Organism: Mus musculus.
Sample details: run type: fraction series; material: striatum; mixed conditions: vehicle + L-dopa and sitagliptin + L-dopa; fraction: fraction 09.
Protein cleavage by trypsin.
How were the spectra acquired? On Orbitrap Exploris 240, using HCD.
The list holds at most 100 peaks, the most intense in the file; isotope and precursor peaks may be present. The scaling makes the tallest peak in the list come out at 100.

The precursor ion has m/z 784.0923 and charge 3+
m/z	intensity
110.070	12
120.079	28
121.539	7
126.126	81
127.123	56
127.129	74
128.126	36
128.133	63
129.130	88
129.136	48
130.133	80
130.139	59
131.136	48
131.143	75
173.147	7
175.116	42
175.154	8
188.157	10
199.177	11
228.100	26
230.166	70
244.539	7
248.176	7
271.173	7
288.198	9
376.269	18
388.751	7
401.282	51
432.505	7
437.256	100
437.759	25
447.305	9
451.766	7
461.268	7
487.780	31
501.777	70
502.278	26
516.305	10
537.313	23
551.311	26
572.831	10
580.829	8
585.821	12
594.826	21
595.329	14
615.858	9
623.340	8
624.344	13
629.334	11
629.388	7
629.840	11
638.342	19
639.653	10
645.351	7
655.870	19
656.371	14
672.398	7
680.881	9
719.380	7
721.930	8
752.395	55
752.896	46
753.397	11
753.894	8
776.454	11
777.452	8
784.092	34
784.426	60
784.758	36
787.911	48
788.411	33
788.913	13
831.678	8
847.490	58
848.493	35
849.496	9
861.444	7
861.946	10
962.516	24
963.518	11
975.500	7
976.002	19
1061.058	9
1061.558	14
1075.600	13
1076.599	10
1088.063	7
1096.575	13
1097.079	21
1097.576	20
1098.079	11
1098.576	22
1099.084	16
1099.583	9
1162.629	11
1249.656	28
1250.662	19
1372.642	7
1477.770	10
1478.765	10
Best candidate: (tmt)-K(tmt)ND(cam)EVSSLDAFLDLIR, 0.75; anything else, 0.25
Precursor neutral mass: 2349.255 Da
Peak identities: 437.256 b(3)^2, 129.130 reporter, 126.126 reporter, 130.133 reporter, 131.143 reporter, 127.129 reporter, 230.166 tag ion, 501.777 b(4)^2, 128.133 reporter, 784.426 parent^3 iso1, 130.139 reporter, 847.490 y(7), 127.123 reporter, 752.395 b(9)^2, 401.282 y(3), 131.136 reporter, 787.911 b(10)^2, 129.136 reporter, 752.896 b(9)^2 iso1, 175.116 y(1), 128.126 reporter, 784.758 parent^3 iso2, 848.493 y(7) iso1, 784.092 parent^3, 788.411 b(10)^2 iso1, 120.079 imm(F), 1249.656 y(11), 502.278 b(4)^2 iso1, 551.311 b(5)^2, 437.759 b(3)^2 iso1, 962.516 y(8), 594.826 b(6)^2, 1250.662 y(11) iso1, 638.342 b(7)^2, 595.329 b(6)^2 iso1, 788.913 b(10)^2 iso2, 1075.600 y(9), 585.821 b(6)-H2O^2, 1162.629 y(10), 963.518 y(8) iso1, 629.334 b(7)-H2O^2, 629.840 b(7)-H2O^2 iso1, 753.397 b(9)^2 iso2, 776.454 y(6), 516.305 y(4), 1477.770 y(13), 861.946 b(11)^2 iso1, 1478.765 y(13) iso1, 1076.599 y(9) iso1, 849.496 y(7) iso2, 288.198 y(2), 753.894 b(9)^2 iso3, 777.452 y(6) iso1, 861.444 b(11)^2, 975.500 b(13)^2, 629.388 y(5), 271.173 y(2)-NH3